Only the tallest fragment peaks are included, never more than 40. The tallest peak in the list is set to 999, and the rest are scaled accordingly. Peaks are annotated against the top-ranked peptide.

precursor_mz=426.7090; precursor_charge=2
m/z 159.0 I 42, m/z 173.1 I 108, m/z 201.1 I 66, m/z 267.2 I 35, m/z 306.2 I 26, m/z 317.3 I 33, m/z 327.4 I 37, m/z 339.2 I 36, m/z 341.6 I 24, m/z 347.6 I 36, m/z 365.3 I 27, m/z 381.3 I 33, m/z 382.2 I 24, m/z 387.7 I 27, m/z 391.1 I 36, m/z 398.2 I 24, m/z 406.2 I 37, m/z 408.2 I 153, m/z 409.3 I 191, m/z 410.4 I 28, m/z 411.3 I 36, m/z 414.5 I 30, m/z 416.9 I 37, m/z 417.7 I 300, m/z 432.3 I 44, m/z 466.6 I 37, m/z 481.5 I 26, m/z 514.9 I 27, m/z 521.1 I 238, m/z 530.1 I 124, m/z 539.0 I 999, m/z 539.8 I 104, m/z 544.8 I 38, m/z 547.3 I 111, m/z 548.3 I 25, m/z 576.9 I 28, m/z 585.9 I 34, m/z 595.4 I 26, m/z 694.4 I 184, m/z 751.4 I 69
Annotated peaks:
b2	159.0
b3	306.2
y3	317.3
precursor-H2O++	417.7
y4	432.3
y5	547.3
y5 isotope	548.3
y6	694.4
y7	751.4
Candidates, best first:
1) TGFDDLGK, 0.99
Modified residues: none; Calculated mass: 851.4025 Da; Precursor mass error: +1.1 ppm; Share of listed intensity explained: 24%; Cleavages seen: 5 of 7; Protein match: Uncharacterized protein HVO_1289 (HVO_1289, D4GXC5); Protein positions: 60-67; Taxon: Haloferax volcanii; Residues whose order the peaks leave open: L6-K8

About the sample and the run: Organism of origin: Haloferax volcanii. Recorded for this sample: strain: H66; genotype: wild type; material: cells; extract: cytosolic fraction; medium: Hv-Ca medium with uracil; time: exponential phase (OD650 0.6-0.74). Proteins were proteolysed with trypsin. For these measurements the instrument was LTQ Orbitrap Velos and fragmentation was done by CID. Low-resolution MS/MS; allow 0.5 m/z on fragment masses.